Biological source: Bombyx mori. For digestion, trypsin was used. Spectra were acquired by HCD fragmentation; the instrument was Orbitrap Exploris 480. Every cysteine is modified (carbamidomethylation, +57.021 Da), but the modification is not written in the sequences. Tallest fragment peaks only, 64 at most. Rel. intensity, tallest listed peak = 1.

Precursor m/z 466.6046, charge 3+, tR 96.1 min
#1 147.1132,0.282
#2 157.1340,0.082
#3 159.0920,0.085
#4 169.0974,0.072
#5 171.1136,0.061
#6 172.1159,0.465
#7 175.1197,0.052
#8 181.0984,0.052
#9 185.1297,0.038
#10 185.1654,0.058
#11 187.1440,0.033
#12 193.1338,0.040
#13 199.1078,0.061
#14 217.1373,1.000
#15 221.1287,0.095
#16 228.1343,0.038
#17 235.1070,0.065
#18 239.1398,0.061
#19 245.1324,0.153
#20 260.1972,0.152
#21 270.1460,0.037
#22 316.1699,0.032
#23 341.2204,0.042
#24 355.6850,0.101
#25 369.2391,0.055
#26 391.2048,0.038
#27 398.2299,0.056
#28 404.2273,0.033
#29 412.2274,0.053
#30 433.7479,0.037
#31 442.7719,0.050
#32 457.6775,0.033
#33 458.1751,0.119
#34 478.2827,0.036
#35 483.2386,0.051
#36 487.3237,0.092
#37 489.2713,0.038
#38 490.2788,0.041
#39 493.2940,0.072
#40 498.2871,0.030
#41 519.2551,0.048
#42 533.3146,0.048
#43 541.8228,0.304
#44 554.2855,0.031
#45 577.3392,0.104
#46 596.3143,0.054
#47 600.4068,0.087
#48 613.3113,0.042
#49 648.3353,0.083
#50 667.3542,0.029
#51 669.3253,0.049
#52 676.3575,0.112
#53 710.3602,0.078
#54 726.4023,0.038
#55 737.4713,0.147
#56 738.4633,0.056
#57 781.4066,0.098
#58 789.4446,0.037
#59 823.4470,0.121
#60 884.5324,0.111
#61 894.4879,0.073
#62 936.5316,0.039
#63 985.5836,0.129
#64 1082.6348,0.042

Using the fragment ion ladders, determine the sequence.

Precursor neutral mass is 1396.792 Da (m/z 466.6046, charge state 3+).

y-ion series, C-terminus onward, starting at 19.018 (water plus a proton):
y1 147.1132: +128.0954 = K
y2 260.1972: +113.0840 = L/I
y4 487.3237: +227.1265 = maybe A + R, or L/I + N, or Q + V; order not shown
y5 600.4068: +113.0831 = L/I
y6 737.4713: +137.0645 = H
y7 884.5324: +147.0611 = F
y8 985.5836: +101.0512 = T
y9 1082.6348: +97.0512 = P
Taking the last y ion from MH+ leaves 315.16 = an unresolved gap

b ions in order from the N-terminus, measured from a proton (1.007):
b2 245.1324: +244.1251 = maybe F + P, or L/I + M; order not shown
b3 316.1699: +71.0375 = A

What the steps support is <244.1251>APTFHL<227.1265>LK; they leave the rest open. Mass does not tell L from I, so L stands for either.

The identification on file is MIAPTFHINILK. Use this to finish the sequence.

244.1251 = MI (calculated 244.125)
227.1265 = NI (calculated 227.127)
The peptide's calculated mass is 1396.790 Da.

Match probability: 99%
Fragment ions: 147.1132 y1 | 260.1972 y2 | 187.1440 y3^2 | 487.3237 y4 | 600.4068 y5 | 737.4713 y6 | 369.2391 y6^2 | 884.5324 y7 | 442.7719 y7^2 | 985.5836 y8 | 493.2940 y8^2 | 1082.6348 y9 | 541.8228 y9^2 | 577.3392 y10^2 | 245.1324 b2 | 316.1699 b3 | 533.3146 y9-NH3^2 | 217.1373 a2 | 157.1340 int. IA-CO | 169.0974 int. AP | 171.1136 int. PT-CO | 181.0984 int. PT-H2O | 185.1297 int. IA | 199.1078 int. PT | 228.1343 int. IN | 270.1460 int. APT | 341.2204 int. INI | 483.2386 int. PTFH | 710.3602 int. PTFHIN